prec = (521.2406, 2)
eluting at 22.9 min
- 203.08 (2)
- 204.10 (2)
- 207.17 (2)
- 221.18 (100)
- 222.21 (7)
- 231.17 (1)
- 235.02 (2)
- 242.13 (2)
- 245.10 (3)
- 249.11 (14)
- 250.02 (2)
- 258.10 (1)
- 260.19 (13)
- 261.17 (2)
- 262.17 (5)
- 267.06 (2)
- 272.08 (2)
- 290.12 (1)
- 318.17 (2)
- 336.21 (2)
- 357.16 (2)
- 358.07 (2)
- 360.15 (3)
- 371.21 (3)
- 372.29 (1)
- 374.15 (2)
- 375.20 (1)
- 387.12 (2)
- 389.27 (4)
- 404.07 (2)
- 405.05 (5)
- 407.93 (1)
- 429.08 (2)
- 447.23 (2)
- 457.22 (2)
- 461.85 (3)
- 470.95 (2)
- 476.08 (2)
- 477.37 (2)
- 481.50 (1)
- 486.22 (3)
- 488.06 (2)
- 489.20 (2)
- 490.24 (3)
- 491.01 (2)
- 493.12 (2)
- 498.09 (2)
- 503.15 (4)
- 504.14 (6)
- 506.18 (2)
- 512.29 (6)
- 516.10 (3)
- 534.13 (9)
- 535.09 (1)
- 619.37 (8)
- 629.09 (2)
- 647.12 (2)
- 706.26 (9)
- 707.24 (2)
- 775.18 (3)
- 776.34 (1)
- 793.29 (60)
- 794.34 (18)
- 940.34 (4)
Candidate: TFSSDDEIK
Probability correct: 0.99
Other possibilities: none found
Mods: none
Elemental formula: C44H68N10O19
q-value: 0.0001
Protein: Purine catabolism regulatory protein (pucR, O32138)
Residues: 282-290
Species: Bacillus subtilis
Precursor neutral mass: 1040.467 Da
Stretches of unproven order: I8-K9
Interpreted peaks: 221.18: a2; 249.11: b2; 260.19: y2; 318.17: b3-H2O; 371.21: y3-H2O; 389.27: y3; 405.05: b4-H2O; 486.22: y4-H2O; 504.14: y4; 512.29: p-H2O++; 619.37: y5; 706.26: y6; 707.24: y6 M+1; 793.29: y7; 794.34: y7 M+1; 940.34: y8

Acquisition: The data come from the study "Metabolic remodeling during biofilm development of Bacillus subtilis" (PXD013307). Species of origin: Bacillus subtilis subsp. subtilis NCIB 3610 = ATCC 6051 = DSM 10. Sample details: strain: NCIB 3610; material: pellicle biofilm cells; time: 32 h. The digestion used trypsin. Ion dissociation was performed by HCD. Low-resolution MS/MS; allow 0.5 m/z on fragment masses.